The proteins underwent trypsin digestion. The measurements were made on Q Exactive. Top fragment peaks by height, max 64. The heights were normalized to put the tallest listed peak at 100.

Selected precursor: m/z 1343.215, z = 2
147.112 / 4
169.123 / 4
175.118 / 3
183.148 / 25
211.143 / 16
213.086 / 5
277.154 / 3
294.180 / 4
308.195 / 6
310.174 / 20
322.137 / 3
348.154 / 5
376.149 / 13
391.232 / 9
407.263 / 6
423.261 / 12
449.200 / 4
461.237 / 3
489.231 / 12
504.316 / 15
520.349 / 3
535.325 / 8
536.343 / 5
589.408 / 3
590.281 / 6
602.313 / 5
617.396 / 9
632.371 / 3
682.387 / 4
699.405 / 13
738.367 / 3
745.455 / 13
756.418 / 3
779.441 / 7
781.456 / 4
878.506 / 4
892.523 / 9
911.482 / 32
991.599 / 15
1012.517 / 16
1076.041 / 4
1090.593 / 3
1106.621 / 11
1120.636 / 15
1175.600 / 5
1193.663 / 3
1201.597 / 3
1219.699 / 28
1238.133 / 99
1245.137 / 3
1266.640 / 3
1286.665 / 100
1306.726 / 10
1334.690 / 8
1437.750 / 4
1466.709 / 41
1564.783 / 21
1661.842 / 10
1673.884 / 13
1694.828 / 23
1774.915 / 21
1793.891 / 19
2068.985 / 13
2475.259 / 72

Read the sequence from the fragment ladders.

The precursor ion at m/z 1343.215 carries charge 2+, so its neutral mass is 2684.415 Da.

y ladder as read from the C-terminus, with water plus a proton (19.018) as the base:
y1 147.112: +128.094 = K
y2 310.174: +163.062 = Y
y3 423.261: +113.087 = L/I
y4 536.343: +113.082 = L/I
y5 699.405: +163.062 = Y
y7 911.482: +212.077 = tentatively D + P, order unknown
y8 1012.517: +101.035 = T
y ion 1466.709: +454.192 = an unresolved gap
y ion 1694.828: +228.119 = tentatively D + L/I, or E + V, order unknown
y ion 1793.891: +99.063 = V
y ion 2475.259: +681.368 = an unresolved gap
Last y ion to whole peptide (MH+): 210.16 = an unresolved gap

b fragments, read from the N-terminus, starting with one proton (1.007):
b2 211.143: +210.136 = tentatively L/I + P, order unknown
b3 308.195: +97.052 = P
b5 504.316: +196.121 = tentatively P + V, order unknown
b6 617.396: +113.080 = L/I
b7 745.455: +128.059 = Q
b8 892.523: +147.068 = F
b9 991.599: +99.076 = V
b10 1120.636: +129.037 = E
b11 1219.699: +99.063 = V
b12 1306.726: +87.027 = S
b ion 1673.884: +367.158 = an unresolved gap
b ion 1774.915: +101.031 = T

These singly charged ions give only part of the sequence: (210.136 Da)P(196.121 Da)LQFVEVS(367.158 Da)T(212.077 Da)YLLYK. Any L could be I.

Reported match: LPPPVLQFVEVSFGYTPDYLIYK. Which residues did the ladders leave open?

LP weighs 210.137, for the gap of 210.136.
PV weighs 196.121, for the gap of 196.121.
FGY weighs 367.153, for the gap of 367.158.
PD weighs 212.080, for the gap of 212.077.
Total: 2684.414 Da calculated, 2684.415 Da from the precursor.

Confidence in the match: 99%
Fragment ions: 147.112 = y1+, 183.148 = a2+, 211.143 = b2+, 213.086 = int PD, 277.154 = int YL, 294.180 = int PPV, 308.195 = b3+, 310.174 = y2+, 322.137 = int GYT, 376.149 = int PDY, 391.232 = int PPPV, 407.263 = int PPVL, 423.261 = y3+, 489.231 = int PDYL, 504.316 = b5+, 535.325 = int PPVLQ, 536.343 = y4+, 602.313 = int PDYLI, 617.396 = b6+, 632.371 = int PPPVLQ, 682.387 = y5-NH3+, 699.405 = y5+, 745.455 = b7+, 892.523 = b8+, 911.482 = y7+, 991.599 = b9+, 1012.517 = y8+, 1120.636 = b10+, 1175.600 = y9+, 1219.699 = b11+, 1238.133 = y21++, 1286.665 = y22++, 1306.726 = b12+, 1334.690 = p-NH3++, 1466.709 = y12+, 1673.884 = b15+, 1694.828 = y14+, 1774.915 = b16+, 1793.891 = y15+, 2475.259 = y21+